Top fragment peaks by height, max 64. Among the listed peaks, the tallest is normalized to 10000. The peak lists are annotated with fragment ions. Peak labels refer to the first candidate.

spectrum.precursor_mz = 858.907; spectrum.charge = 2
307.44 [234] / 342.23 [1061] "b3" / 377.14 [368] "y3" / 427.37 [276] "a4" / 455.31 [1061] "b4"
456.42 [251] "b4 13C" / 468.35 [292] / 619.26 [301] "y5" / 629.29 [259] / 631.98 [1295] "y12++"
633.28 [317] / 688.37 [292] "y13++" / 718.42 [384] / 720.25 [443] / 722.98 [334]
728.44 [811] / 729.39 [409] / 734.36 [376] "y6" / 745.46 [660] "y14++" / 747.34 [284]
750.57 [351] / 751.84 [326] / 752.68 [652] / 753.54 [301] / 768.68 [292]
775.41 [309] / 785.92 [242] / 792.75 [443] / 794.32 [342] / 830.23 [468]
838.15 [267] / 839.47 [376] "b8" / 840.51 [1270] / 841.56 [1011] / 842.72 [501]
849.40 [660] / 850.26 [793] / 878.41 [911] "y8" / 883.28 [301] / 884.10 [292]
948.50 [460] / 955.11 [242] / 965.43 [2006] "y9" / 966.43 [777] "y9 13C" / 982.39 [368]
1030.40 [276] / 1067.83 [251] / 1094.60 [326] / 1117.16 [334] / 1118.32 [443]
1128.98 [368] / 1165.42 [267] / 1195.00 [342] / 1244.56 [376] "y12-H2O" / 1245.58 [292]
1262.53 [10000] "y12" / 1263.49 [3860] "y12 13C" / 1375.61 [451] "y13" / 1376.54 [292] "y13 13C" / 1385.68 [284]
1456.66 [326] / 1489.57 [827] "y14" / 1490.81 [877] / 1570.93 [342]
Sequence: NINLPSLSSGDNQDDK
P(correct): 0.99
Close rivals: none close
Calculated monoisotopic mass: 1715.7962 Da; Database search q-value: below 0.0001

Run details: Species listed for the study: Bathymodiolus thermophilus and Bathymodiolus azoricus. Sample conditions: material: gill tissue. The proteins underwent trypsin digestion. Fragment tolerance: 0.5 m/z.